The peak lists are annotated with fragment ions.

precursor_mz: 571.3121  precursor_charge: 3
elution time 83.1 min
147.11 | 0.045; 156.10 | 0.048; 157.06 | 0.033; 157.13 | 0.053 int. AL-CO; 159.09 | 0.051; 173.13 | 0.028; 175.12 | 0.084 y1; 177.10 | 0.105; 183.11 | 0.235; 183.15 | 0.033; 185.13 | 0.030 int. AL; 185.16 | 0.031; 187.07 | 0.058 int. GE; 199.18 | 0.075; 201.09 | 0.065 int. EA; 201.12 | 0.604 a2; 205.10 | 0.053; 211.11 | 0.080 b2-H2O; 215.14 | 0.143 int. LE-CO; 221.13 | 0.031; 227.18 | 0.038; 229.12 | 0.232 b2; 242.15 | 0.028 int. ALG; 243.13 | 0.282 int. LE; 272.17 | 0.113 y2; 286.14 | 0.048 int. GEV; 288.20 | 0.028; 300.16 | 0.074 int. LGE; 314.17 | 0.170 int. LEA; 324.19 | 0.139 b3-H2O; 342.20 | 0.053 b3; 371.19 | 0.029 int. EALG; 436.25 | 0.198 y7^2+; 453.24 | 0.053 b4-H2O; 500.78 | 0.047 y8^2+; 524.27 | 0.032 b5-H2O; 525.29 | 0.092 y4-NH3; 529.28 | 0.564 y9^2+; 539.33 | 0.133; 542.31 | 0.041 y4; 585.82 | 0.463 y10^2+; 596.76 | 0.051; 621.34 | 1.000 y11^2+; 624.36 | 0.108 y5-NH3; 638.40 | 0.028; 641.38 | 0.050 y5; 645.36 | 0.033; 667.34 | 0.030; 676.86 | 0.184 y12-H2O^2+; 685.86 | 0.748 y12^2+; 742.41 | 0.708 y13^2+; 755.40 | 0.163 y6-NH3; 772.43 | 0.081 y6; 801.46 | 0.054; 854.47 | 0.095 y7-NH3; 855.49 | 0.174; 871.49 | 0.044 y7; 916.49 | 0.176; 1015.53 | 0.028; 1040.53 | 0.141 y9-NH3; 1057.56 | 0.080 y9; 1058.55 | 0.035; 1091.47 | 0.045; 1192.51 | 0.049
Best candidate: EVLEALGEVMVNRPR - 0.99
Modifications: none
Molecular formula: C73H126N22O23S
Bonds covered: 12 of 14
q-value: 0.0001

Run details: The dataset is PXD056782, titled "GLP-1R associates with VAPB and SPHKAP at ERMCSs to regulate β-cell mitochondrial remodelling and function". Sampled organism(s): Rattus norvegicus. Sample details: material: beta cell line (insulinoma cells); extract: anti-FLAG co-immunoprecipitate, on-bead tryptic digest. Digestion: trypsin. Fragmentation by HCD; spectra measured on Q Exactive.